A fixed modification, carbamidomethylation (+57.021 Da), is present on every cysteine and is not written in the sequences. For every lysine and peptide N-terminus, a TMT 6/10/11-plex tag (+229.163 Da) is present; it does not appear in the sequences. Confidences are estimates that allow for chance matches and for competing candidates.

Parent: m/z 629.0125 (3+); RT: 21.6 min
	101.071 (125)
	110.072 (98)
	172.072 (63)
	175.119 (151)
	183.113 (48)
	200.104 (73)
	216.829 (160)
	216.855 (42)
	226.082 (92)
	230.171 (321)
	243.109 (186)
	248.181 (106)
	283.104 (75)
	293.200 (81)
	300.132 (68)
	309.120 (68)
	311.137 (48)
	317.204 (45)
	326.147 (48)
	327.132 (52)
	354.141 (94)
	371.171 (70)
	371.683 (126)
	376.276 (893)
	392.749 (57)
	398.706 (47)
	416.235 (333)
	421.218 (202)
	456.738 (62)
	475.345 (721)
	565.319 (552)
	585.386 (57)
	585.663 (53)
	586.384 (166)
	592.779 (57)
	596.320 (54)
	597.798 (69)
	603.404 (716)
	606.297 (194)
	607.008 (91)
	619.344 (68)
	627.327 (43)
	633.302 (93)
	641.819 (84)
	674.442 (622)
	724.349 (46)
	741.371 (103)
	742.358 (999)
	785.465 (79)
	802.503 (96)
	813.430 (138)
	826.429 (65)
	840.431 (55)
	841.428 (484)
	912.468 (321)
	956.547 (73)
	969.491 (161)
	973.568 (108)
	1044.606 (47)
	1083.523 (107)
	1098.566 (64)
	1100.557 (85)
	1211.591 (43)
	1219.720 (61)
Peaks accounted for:
- 376.276: y1 +K
- 475.345: y2 +V
- 603.404: y3 +Q
- 674.442: y4 +A
- 802.503: y5 +Q
- 973.568: y7 +GN
- 1044.606: y8 +A
- 416.235: b2 +GE
- 627.327: b4 +PN
- 742.358: b5 +N(deam)
- 841.428: b6 +V
- 912.468: b7 +A
- 969.491: b8 +G
- 1083.523: b9 +N
- 1211.591: b10 +Q
- 586.384: y3-NH3
- 785.465: y5-NH3
- 956.547: y7-NH3
- 724.349: b5-H2O
- 813.430: a6
- 172.072: int GN
- 200.104: int QA
- 243.109: int NQ
- 300.132: int GNQ
- 327.132: int PNN(deam)
- 371.171: int AGNQ
- 101.071: immonium Q
- 230.171: tag ion
Possible peptides: {"GEPNN(deam)VAGNQAQVK": 0.90, "GEPN(deam)NVAGNQAQVK": 0.05}
Modified residues: deamidation on N5 | Precursor error: +2.6 ppm | Intensity explained: 67% | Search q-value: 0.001 | Stretches of unproven order: G1-E2, P3-N4

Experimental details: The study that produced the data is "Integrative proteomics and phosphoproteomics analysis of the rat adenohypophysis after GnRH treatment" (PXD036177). Organism(s): Rattus norvegicus. The sample: material: adenohypophysis; multiplexed conditions: negative control and GnRH (gonadorelin) treated. Enzyme: trypsin. Acquisition: HCD on Q Exactive HF.